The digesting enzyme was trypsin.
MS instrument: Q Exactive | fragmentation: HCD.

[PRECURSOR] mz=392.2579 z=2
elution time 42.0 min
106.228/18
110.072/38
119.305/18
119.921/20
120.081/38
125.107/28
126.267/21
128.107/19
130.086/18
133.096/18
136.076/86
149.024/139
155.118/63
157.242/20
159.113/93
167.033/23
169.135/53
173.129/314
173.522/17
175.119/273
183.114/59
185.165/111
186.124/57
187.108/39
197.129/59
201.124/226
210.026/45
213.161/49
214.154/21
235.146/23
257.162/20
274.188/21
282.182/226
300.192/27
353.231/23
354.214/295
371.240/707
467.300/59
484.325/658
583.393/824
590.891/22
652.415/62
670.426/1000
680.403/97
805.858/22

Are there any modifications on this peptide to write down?
No modification to report.

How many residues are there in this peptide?
7 residues long.

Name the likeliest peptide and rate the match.
- LSVLPVR - 0.99

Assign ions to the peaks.
ion	m/z
int(SV-CO)	159.113
int(PV-CO)	169.135
a2	173.129
y1	175.119
b2-H2O	183.114
int(VL-CO)	185.165
int(SV)	187.108
int(PV)	197.129
b2	201.124
int(VL)	213.161
y2-NH3	257.162
y2	274.188
b3-H2O	282.182
b3	300.192
y3-H2O	353.231
y3-NH3	354.214
y3	371.240
y4-NH3	467.300
y4	484.325
y5	583.393
y6-H2O	652.415
y6	670.426

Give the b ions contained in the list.
b2 and b3.

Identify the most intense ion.
The peak at m/z 670.426 is assigned to y6, which represents the last 6 residues (SVLPVR), charge 1+.

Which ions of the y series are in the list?
y1, y2, y3, y4, y5 and y6.